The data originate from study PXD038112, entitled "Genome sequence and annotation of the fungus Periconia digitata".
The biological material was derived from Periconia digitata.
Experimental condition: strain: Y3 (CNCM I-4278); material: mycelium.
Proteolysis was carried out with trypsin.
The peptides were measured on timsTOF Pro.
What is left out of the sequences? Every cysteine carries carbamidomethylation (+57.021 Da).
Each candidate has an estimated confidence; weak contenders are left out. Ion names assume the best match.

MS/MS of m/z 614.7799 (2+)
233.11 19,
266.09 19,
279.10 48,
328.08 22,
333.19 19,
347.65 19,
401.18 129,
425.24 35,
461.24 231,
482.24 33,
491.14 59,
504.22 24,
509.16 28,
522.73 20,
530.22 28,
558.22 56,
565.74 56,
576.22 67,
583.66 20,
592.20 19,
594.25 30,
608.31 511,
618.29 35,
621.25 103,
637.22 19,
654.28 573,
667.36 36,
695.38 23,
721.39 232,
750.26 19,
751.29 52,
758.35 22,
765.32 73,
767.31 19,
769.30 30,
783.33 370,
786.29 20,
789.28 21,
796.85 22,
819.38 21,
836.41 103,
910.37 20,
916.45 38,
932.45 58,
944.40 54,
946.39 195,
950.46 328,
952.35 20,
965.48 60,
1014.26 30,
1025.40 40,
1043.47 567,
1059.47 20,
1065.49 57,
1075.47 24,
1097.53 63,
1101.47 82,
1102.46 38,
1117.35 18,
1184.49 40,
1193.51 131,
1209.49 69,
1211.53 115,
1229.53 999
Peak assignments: 333.19 [y3 +TGR]; 461.24 [y4 +Q]; 608.31 [y5 +F]; 721.39 [y6 +L]; 836.41 [y7 +D]; 950.46 [y8 +N]; 1065.49 [y9 +D]; 279.10 [b2 +YD]; 621.25 [b5 +NDL]; 819.38 [y7-NH3]; 932.45 [y8-H2O]; 491.14 [b4-NH3]; 751.29 [b6-NH3]
Candidate: YDNDLFQTGR, probability 0.99
Mods: none
Elemental formula: C53H77N15O19
Theoretical neutral mass: 1227.5520 Da
From protein: Heme peroxidase (PDIGIT_LOCUS1311, A0A9W4U2M6)
Location: 343-352
Taxon: Periconia digitata